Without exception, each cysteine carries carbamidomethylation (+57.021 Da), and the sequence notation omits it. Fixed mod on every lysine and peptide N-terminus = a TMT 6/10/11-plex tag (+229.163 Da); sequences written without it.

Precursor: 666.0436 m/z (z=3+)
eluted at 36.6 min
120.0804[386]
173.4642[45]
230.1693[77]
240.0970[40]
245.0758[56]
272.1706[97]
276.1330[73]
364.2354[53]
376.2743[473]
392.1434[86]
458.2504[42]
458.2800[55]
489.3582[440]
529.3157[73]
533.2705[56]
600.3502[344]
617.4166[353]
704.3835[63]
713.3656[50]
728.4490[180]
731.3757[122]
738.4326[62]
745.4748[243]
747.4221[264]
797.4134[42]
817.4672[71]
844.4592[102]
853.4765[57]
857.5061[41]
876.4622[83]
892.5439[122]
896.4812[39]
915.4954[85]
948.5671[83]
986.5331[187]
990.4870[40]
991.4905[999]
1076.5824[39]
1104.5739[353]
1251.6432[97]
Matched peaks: 120.0804 = immonium F; 230.1693 = intact tag; 245.0758 = int ED; 276.1330 = int FQ; 376.2743 = y1; 392.1434 = int FED; 458.2800 = b2; 489.3582 = y2; 529.3157 = b3; 600.3502 = b4; 617.4166 = y3; 728.4490 = y4-17; 745.4748 = y4; 747.4221 = b5; 876.4622 = b6; 892.5439 = y5; 991.4905 = b7; 1076.5824 = a8; 1104.5739 = b8; 1251.6432 = b9
Proposed peptide: LDAAFEDLFQQLK [firm]
Precursor mass error: +0.3 ppm
From protein: Lon protease homolog 2, peroxisomal (CTHT_0033370, G0S5R7)
Protein positions: 164-176
Organism: Chaetomium thermophilum
Observed mass: 1995.109 Da
Order taken from the database: L1-D2

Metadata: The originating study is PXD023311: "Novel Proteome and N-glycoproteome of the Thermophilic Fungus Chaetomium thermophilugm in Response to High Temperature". The sample comes from Thermochaetoides thermophila. Digestion: trypsin. Mass spectrometer: Q Exactive Plus. Fragmentation method: HCD.